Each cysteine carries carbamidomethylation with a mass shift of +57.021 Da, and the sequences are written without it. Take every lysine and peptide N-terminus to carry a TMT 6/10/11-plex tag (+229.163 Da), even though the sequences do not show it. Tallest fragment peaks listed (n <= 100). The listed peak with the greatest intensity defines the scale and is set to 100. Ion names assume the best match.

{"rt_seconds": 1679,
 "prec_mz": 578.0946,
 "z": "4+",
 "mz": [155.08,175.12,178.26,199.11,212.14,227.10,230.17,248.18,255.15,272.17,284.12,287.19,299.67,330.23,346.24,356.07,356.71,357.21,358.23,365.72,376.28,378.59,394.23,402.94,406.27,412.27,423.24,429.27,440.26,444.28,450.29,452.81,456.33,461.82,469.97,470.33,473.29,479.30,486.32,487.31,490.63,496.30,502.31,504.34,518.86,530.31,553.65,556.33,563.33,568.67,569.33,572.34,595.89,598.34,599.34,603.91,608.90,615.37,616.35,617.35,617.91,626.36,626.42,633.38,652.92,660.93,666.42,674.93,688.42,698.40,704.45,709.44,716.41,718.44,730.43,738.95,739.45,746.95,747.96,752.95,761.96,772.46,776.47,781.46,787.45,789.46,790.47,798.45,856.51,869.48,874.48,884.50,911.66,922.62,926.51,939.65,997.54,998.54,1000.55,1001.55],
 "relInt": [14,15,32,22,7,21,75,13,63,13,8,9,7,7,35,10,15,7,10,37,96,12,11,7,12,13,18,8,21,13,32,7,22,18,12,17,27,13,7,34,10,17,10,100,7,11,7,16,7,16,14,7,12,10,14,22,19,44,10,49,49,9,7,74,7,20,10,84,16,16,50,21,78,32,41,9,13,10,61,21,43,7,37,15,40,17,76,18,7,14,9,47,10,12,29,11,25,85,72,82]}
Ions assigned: 376.28 (y1); 504.34 (y2); 633.38 (y3); 730.43 (y4); 365.72 (y4++); 787.45 (y5); 394.23 (y5++); 874.48 (y6); 939.65 (b4); 470.33 (b4++); 518.86 (b5++); 346.24 (b5+++); 378.59 (b6+++); 617.91 (b7++); 412.27 (b7+++); 674.93 (b8++); 450.29 (b8+++); 718.44 (b9++); 479.30 (b9+++); 761.96 (b10++); 790.47 (b11++); 486.32 (y2-H2O); 487.31 (y2-NH3); 615.37 (y3-H2O); 616.35 (y3-NH3); 356.71 (y4-H2O++); 357.21 (y4-NH3++); 922.62 (b4-NH3); 461.82 (b4-NH3++); 608.90 (b7-H2O++); 666.42 (b8-NH3++); 709.44 (b9-H2O++); 752.95 (b10-H2O++); 781.46 (b11-H2O++); 911.66 (a4); 155.08 (internal GP); 199.11 (internal PT); 227.10 (internal PE); 284.12 (internal GPE); 230.17 (cleaved tag)
Candidate sequences: {"KRPVPPTNSSGPEQK": "99%"}
Modified residues: only the fixed ones
Formula: C93[13C]12H176N25[15N]3O29
Intensity explained: 49%
Cleavages seen: 11 of 14
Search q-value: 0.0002
Precursor neutral mass: 2308.349 Da
Looks chimeric with: GAATSVPAPR, 2+, precursor 578.34. Ions: 175.12 (y1); 272.17 (y2); 358.23 (b2); 429.27 (b3); 440.26 (y4); 530.31 (b4); 617.35 (b5); 626.36 (y6); 716.41 (b6); 798.45 (y8); 869.48 (y9); 884.50 (b8)

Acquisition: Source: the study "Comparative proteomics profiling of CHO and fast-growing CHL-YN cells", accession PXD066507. The sample was sourced from Cricetulus griseus. The sample: tmt channels: CHO-K1-IgG cells, CHL-YN-IgG cells, lung tissue (triplicates); fraction: 12. Digested with trypsin. Mass spectrometer: Orbitrap Fusion Lumos. Fragmentation method: HCD.